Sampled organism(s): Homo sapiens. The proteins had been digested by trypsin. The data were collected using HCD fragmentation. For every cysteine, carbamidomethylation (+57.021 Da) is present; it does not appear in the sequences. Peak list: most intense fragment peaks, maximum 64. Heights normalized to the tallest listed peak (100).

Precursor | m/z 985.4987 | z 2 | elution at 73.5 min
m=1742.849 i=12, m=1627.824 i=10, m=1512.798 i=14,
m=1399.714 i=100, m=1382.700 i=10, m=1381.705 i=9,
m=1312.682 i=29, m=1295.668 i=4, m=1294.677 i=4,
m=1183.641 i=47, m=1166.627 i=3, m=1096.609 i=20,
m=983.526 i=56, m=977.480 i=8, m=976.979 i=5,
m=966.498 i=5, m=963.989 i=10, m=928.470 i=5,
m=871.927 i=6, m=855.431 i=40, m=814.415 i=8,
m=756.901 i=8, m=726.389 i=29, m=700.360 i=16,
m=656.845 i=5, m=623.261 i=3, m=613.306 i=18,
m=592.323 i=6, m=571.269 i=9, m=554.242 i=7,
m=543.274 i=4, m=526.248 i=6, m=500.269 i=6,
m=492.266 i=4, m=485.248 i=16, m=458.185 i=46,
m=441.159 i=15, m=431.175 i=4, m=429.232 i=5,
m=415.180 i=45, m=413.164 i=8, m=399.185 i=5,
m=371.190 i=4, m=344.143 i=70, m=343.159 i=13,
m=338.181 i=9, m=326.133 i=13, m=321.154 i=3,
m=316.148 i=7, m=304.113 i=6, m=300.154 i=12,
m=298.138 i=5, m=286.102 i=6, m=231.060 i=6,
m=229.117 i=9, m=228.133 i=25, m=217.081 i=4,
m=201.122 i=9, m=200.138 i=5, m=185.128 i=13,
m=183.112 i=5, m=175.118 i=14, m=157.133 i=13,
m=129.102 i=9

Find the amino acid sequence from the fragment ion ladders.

A neutral mass of 1968.983 Da follows from the precursor at m/z 985.4987 with charge 2+.

y series | from C-terminus | start H2O + H+ (19.018):
y1 175.118: +156.100 = R
y2 338.181: +163.063 = Y
y3 485.248: +147.067 = F
y4 613.306: +128.058 = Q
y5 726.389: +113.083 = L/I
y6 855.431: +129.042 = E
y7 983.526: +128.095 = K
y8 1096.609: +113.083 = L/I
y9 1183.641: +87.032 = S
y10 1312.682: +129.041 = E
y11 1399.714: +87.032 = S
y12 1512.798: +113.084 = L/I
y13 1627.824: +115.026 = D
y14 1742.849: +115.025 = D
Taking the last y ion from MH+ leaves 227.14 = a gap consistent with A + R, or L/I + N, or Q + V

b ladder, starting at 1.007 for a proton, read from the N-terminus:
b2 228.133: +227.126 = a gap consistent with A + R, or L/I + N, or Q + V
b3 343.159: +115.026 = D
b4 458.185: +115.026 = D
b5 571.269: +113.084 = L/I

Partial sequence: [227.126 Da]DDLSESLKELQFYR. Any L could be I.

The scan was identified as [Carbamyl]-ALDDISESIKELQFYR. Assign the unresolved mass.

- [Carbamyl]-AL: calculated 227.127, observed 227.126
The peptide's calculated mass is 1968.979 Da.

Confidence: 0.99
Marked peaks: y11 at 1399.714, internal-LDD at 344.143, y7 at 983.526, y9 at 1183.641, b4 at 458.185, y6 at 855.431, y5 at 726.389, y10 at 1312.682, b2 at 228.133, y8 at 1096.609, y4 at 613.306, y11^2+ at 700.360, y3 at 485.248, y12 at 1512.798, y1 at 175.118, b3 at 343.159, y14 at 1742.849, y13 at 1627.824, y11-18 13C at 1382.700, y11-18 at 1381.705, internal-IS at 201.122, b5 at 571.269, y2 at 338.181, internal-LD at 229.117, y12^2+ at 756.901, precursor-17^2+ 13C at 977.480, y13^2+ at 814.415, internal-DIS at 316.148, internal-SES at 304.113, internal-SES-18 at 286.102, y14^2+ at 871.927, y9^2+ at 592.323, internal-DD at 231.060, y15^2+ at 928.470, precursor-17^2+ at 976.979, y10^2+ at 656.845, internal-IS-18 at 183.112, y7-17 at 966.498, internal-DIS-18 at 298.138, a2 at 200.138, internal-SE at 217.081, a5 at 543.274, y10-18 at 1294.677, internal-DDIS at 431.175, internal-ELQ at 371.190, y2-17 at 321.154